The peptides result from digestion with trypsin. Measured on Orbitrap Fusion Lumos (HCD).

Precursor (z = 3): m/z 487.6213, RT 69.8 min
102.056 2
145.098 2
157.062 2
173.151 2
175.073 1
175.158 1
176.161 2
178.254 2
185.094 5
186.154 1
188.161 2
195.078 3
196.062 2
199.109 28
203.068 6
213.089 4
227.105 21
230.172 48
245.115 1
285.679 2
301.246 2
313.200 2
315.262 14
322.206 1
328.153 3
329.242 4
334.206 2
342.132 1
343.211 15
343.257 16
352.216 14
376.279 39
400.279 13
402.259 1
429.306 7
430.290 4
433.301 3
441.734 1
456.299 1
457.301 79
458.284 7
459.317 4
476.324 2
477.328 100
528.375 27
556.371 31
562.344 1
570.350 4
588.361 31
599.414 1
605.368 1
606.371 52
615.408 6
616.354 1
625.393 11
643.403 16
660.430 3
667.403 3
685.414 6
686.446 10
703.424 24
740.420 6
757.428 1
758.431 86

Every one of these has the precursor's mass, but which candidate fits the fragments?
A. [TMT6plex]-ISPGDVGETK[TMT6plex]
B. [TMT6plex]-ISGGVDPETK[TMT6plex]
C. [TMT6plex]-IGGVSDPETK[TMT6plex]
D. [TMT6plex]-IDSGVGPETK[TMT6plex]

C, peptide [TMT6plex]-IGGVSDPETK[TMT6plex]. The b and y ion matches total 5 for A, 9 for B, 11 for C and 8 for D.

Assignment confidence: 0.99
Fragment assignments: 102.056 [immonium E] | 175.073 [int(SD-CO)] | 185.094 [int(DP-CO)] | 199.109 [int(PE-CO)] | 203.068 [int(SD)] | 213.089 [int(DP)] | 227.105 [int(PE)] | 230.172 [cleaved tag] | 315.262 [a1] | 328.153 [int(PET)] | 342.132 [int(DPE)] | 343.211 [y4-H2O++] | 343.257 [b1] | 352.216 [y4++] | 376.279 [y1] | 400.279 [b2] | 429.306 [a3] | 457.301 [b3] | 459.317 [y2-H2O] | 477.328 [y2] | 528.375 [a4] | 556.371 [b4] | 588.361 [y3-H2O] | 606.371 [y3] | 615.408 [a5] | 625.393 [b5-H2O] | 643.403 [b5] | 685.414 [y4-H2O] | 703.424 [y4] | 740.420 [b6-H2O] | 758.431 [b6]